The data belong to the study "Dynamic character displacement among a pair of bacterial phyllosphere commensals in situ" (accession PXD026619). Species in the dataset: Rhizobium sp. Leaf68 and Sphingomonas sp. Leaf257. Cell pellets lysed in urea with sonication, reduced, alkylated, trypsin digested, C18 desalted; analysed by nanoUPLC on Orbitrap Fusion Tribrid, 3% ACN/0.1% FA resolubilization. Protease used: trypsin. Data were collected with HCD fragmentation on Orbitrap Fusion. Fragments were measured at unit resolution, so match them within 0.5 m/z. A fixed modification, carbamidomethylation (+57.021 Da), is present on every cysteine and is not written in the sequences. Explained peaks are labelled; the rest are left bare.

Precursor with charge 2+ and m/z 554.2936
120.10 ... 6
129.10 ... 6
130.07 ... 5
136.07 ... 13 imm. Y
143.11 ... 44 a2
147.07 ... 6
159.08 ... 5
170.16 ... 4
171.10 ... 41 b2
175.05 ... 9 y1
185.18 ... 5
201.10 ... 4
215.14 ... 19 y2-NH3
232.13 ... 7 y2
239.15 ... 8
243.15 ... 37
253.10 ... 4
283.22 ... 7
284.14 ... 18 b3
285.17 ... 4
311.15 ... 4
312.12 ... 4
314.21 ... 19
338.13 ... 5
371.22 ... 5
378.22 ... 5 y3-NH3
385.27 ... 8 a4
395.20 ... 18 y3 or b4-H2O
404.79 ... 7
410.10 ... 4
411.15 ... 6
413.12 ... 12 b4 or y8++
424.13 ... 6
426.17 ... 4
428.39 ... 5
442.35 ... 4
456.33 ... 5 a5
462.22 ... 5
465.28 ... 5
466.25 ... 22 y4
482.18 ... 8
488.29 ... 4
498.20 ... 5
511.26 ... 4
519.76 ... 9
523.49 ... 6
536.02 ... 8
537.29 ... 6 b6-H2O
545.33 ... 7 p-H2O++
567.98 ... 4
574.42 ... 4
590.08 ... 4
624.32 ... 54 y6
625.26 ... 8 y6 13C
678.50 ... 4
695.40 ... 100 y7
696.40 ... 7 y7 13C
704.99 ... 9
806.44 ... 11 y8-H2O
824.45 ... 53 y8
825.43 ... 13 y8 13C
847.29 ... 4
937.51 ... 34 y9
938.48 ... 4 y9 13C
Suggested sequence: AVLEAASAYGR, probability 99%
Intensity explained: 67%
Measured neutral mass: 1106.573 Da